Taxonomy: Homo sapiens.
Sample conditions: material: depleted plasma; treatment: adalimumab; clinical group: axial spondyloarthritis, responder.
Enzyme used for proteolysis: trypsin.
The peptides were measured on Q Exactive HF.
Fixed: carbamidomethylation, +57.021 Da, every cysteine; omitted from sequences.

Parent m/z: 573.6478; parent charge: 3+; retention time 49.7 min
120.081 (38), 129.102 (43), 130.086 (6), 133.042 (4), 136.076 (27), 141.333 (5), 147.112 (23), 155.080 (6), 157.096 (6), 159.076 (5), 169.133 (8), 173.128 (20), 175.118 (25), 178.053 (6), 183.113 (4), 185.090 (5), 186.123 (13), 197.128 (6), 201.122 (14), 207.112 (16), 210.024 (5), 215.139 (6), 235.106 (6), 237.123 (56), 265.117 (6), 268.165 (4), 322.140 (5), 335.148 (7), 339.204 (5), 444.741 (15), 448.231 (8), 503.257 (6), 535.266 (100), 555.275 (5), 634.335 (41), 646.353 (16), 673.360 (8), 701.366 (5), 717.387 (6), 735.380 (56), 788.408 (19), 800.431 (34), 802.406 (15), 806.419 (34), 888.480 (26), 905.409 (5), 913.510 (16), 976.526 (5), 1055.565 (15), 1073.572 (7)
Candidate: TYGKPVPGLATVSLCR
Reliability: almost certain
Chemical formula: C76H127N21O22S; Calculated monoisotopic mass: 1717.9185 Da; Mass error: +1.8 ppm; Backbone bonds with an ion: 12 of 15; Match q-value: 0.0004; Protein: Pregnancy zone protein (PZP, P20742); Neutral mass: 1717.922 Da
Identified fragments: 175.118 -> y1; 335.148 -> y2; 448.231 -> y3; 535.266 -> y4; 634.335 -> y5; 735.380 -> y6; 806.419 -> y7; 976.526 -> y9; 1073.572 -> y10; 265.117 -> b2; 322.140 -> b3; 646.353 -> b6; 800.431 -> b8; 913.510 -> b9; 788.408 -> y7-H2O; 1055.565 -> y10-H2O; 237.123 -> a2; 155.080 -> int. PG; 169.133 -> int. PV-CO; 173.128 -> int. TV-CO; 183.113 -> int. TV-H2O; 186.123 -> int. GK; 197.128 -> int. PV; 201.122 -> int. TV; 268.165 -> int. PGL; 339.204 -> int. PGLA; 133.042 -> immonium C(cam); 136.076 -> immonium Y